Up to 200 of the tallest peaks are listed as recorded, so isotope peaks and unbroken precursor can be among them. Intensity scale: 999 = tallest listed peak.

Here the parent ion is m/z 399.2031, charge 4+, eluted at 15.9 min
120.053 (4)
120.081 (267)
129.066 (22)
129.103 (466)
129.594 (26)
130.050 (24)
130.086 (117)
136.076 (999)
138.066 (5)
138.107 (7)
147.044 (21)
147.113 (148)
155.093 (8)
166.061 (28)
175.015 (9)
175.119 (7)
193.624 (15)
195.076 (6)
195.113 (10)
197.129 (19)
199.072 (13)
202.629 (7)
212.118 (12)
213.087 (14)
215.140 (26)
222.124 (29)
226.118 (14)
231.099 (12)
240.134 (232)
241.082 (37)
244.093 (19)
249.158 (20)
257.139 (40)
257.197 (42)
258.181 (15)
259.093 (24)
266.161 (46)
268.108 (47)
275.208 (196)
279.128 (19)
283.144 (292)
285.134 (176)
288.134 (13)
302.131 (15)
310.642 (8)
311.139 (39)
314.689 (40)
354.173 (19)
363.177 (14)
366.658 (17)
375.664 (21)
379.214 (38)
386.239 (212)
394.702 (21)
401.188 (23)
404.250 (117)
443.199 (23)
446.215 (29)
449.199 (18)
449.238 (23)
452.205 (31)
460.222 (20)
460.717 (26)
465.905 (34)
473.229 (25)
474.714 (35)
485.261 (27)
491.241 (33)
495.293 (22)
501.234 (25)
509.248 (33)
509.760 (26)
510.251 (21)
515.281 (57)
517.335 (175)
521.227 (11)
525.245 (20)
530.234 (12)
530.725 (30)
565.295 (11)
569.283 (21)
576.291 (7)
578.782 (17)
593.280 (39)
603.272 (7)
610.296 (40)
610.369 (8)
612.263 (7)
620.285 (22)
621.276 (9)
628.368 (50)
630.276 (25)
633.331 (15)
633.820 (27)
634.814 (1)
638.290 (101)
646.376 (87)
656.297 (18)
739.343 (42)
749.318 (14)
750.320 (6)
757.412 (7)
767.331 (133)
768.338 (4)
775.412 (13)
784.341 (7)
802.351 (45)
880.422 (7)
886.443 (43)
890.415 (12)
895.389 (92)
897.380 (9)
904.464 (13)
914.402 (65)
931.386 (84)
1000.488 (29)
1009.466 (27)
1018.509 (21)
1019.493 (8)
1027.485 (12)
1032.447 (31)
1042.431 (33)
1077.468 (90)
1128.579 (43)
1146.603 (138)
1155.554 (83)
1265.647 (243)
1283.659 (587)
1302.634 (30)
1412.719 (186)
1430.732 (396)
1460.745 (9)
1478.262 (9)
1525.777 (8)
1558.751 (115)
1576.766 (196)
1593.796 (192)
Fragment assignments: 147.113 [y1 +K], 275.208 [y2 +K], 138.107 [y2++], 404.250 [y3 +E], 202.629 [y3++], 517.335 [y4 +I], 646.376 [y5 +E], 775.412 [y6 +E], 904.464 [y7 +E], 1018.509 [y8 +N], 509.760 [y8++], 1146.603 [y9 +K], 1283.659 [y10 +H], 1430.732 [y11 +F], 311.139 [b2 +YF], 576.291 [b4 +HK], 474.714 [b7++ +NEE], 1077.468 [b8 +E], 129.103 [y1-H2O], 130.086 [y1-NH3], 257.197 [y2-H2O], 258.181 [y2-NH3], 129.594 [y2-NH3++], 386.239 [y3-H2O], 193.624 [y3-H2O++], 628.368 [y5-H2O], 314.689 [y5-H2O++], 757.412 [y6-H2O], 1000.488 [y8-H2O], 565.295 [y9-NH3++], 1265.647 [y10-H2O], 633.331 [y10-H2O++], 633.820 [y10-NH3++], 1412.719 [y11-H2O], 802.351 [b6-NH3], 401.188 [b6-H2O++], 931.386 [b7-NH3], 530.234 [b8-H2O++], 530.725 [b8-NH3++], 283.144 [a2], 394.702 [p-H2O++++], 1593.796 [p], 231.099 [internal-EE-CO], 241.082 [internal-EE-H2O], 244.093 [internal-NE], 257.139 [internal-FH-CO], 259.093 [internal-EE], 266.161 [internal-HK], 285.134 [internal-FH], 501.234 [internal-KNEE], 509.248 [internal-HKNE], 120.081 [immonium F], 136.076 [immonium Y], 510.251 [internal-HKNE isotope]
Putative IDs:
1. YFHKNEEEIEKK, probability 0.99
Modifications: none
Theoretical neutral mass: 1592.7835 Da

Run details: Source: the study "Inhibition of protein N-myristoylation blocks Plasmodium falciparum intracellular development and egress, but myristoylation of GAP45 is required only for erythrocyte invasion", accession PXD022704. Sample from Plasmodium falciparum 3D7. Recorded for this sample: strain: 3D7; material: schizont-stage parasites (saponin-lysed infected erythrocytes); treatment: vehicle (DMSO); time: 11 hours labelling, 34 to 45 hours post-invasion; medium: RPMI 1640 with Albumax II; extract: YnMyr-labelled proteins, neutravidin enriched. Protease used: trypsin. Instrument: Q Exactive.